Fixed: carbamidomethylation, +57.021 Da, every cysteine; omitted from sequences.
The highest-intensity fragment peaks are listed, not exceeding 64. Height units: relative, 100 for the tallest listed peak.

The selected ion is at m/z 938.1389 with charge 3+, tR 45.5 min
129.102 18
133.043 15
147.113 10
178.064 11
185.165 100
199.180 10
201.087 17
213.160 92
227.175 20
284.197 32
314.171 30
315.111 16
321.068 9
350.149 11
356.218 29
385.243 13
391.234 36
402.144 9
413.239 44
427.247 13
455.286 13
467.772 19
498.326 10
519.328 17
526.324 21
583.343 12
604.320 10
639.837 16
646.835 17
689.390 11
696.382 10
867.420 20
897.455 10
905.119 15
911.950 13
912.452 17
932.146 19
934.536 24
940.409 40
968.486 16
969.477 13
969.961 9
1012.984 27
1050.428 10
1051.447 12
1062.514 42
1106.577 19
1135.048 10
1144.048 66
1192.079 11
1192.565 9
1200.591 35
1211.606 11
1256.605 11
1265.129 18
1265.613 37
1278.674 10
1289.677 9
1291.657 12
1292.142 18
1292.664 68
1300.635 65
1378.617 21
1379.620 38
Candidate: VLAELYVSDREGSDATGDGTKEKPFK - high
PTMs: none
Formula: C122H194N32O44
Calculated monoisotopic mass: 2811.3927 Da
Mass error: +0.8 ppm
Matched intensity: 63%
Protein's organism: Homo sapiens
Measured neutral mass: 2811.395 Da
Order taken from the database: S8-D9, R10-D14, G17-D18, G19-E22, P24-F25
Explained peaks: a2 (185.165) | b2 (213.160) | y21++ (1144.048) | y24++ (1300.635) | b4 (413.239) | y20++ (1062.514) | y3 (391.234) | y22++ (1200.591) | b3 (284.197) | internal LAE (314.171) | y19++ (1012.984) | y8 (934.536) | b5 (526.324) | y24+++ (867.420) | y10 (1106.577) | prec-H2O+++ (932.146) | y8++ (467.772) | y1-H2O (129.102) | internal AE (201.087) | y17++ isotope (912.452) | y4 (519.328) | y12++ (639.837) | y25+++ (905.119) | a4 (385.243) | y17++ (911.950) | b23++ (1211.606) | b6 (689.390) | y22-NH3++ (1192.079) | y23-NH3++ (1256.605) | y12 (1278.674) | y11++ (604.320) | a5 (498.326) | y21-H2O++ (1135.048) | y1 (147.113)

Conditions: The analysed material came from Homo sapiens. Sample conditions: extract: whole proteome; method: triplex SILAC (light/medium/heavy), basic reversed-phase fractionation, Q Exactive; silac mix: light DMSO, medium lenalidomide 1 uM, heavy lenalidomide 10 uM; fraction: 04. Enzyme used for proteolysis: trypsin. How were the ions fragmented? By HCD.